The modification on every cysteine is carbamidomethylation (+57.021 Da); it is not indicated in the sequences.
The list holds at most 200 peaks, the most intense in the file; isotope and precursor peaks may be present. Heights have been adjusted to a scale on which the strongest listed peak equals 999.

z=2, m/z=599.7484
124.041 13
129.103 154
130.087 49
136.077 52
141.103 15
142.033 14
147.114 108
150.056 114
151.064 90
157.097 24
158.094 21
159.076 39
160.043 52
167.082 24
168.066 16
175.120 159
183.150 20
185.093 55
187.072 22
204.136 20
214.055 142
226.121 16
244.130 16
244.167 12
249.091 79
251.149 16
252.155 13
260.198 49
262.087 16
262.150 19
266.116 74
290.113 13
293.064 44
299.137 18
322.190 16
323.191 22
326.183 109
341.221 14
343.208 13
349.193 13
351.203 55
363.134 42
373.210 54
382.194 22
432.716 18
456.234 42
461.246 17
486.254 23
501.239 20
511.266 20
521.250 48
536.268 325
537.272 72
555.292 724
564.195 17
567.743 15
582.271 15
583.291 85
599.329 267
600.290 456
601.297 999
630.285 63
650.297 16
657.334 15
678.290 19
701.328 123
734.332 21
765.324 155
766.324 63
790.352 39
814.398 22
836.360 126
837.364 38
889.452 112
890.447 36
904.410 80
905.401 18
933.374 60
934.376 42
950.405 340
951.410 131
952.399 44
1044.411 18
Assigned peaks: [(158.094, "y1-NH3"), (175.120, "y1"), (185.093, "b2-CH4SO"), (249.091, "b2"), (262.150, "y2"), (299.137, "b3-CH4SO"), (343.208, "y3-H2O"), (363.134, "b3"), (521.250, "y4"), (650.297, "y5"), (765.324, "y6"), (766.324, "y6 isotope"), (836.360, "y7"), (837.364, "y7 isotope"), (933.374, "y8-NH3"), (934.376, "y8-NH3 isotope"), (950.405, "y8"), (951.410, "y8 isotope")]
Call: TM[Oxidation]NAS[Formyl]ECVSR (prob. 0.85)
Chemical formula: C44H75N15O20S2; Calculated monoisotopic mass: 1197.4754 Da; Precursor error: +5.7 ppm; Intensity explained: 21%; Bonds covered: 7 of 9; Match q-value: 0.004; Stretches of unproven order: T1-M2, C7-V8

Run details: Sample species: Arabidopsis thaliana. The sample: strain: Col-0; genotype: wild type; material: seedlings (cotyledons); treatment: lincomycin; time: 6 days after sowing; extract: soluble protein fraction. Proteins were proteolysed with trypsin. Instrument: Q Exactive.